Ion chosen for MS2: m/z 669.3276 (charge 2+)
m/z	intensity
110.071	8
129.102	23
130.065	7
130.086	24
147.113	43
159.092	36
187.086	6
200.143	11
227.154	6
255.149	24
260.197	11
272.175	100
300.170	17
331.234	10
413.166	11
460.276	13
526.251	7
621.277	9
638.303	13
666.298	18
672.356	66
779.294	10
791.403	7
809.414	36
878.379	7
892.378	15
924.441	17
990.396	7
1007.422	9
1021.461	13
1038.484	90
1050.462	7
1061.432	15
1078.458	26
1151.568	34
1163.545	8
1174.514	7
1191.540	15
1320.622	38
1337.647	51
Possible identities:
  WINDHPDEALK	0.99
Calculated monoisotopic mass: 1336.6412 Da
Bond coverage: 9 of 10
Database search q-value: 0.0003
Protein match: ABC uptake transporter, substrate-binding protein (NVIE_024150, A0A060HND3)
Position in protein: 276-286
Taxon: Nitrososphaera viennensis
Precursor neutral mass: 1336.641 Da
Order not shown by the fragments: P6-D7
Assignments:
110.071	8	Imm-H
129.102	23	y1-H2O
130.065	7	?
130.086	24	y1-NH3
147.113	43	y1
159.092	36	Imm-W
187.086	6	?
200.143	11	?
227.154	6	?
255.149	24	?
260.197	11	y2
272.175	100	a2
300.170	17	b2
331.234	10	y3
413.166	11	internal-PDEA
460.276	13	y4
526.251	7	internal-PDEAL
621.277	9	?
638.303	13	a5
666.298	18	b5
672.356	66	y6
779.294	10	?
791.403	7	y7-H2O
809.414	36	y7
878.379	7	b7
892.378	15	?
924.441	17	y8
990.396	7	b8-NH3
1007.422	9	b8
1021.461	13	y9-NH3
1038.484	90	y9
1050.462	7	a9
1061.432	15	b9-NH3
1078.458	26	b9
1151.568	34	y10
1163.545	8	a10
1174.514	7	b10-NH3
1191.540	15	b10
1320.622	38	?
1337.647	51	precursor

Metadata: organism=Nitrososphaera viennensis EN76. The sample: strain: EN76; material: membrane fraction; medium: freshwater medium with ammonium chloride and pyruvate; setting: continuous bioreactor culture; extract: n-dodecyl-beta-D-maltoside solubilised membrane proteins, gel bands. The digesting enzyme was trypsin. What were the spectra measured on? Q Exactive HF. Peaks come from MaxQuant's processed lists, in which most multiply charged fragments are given as 1+.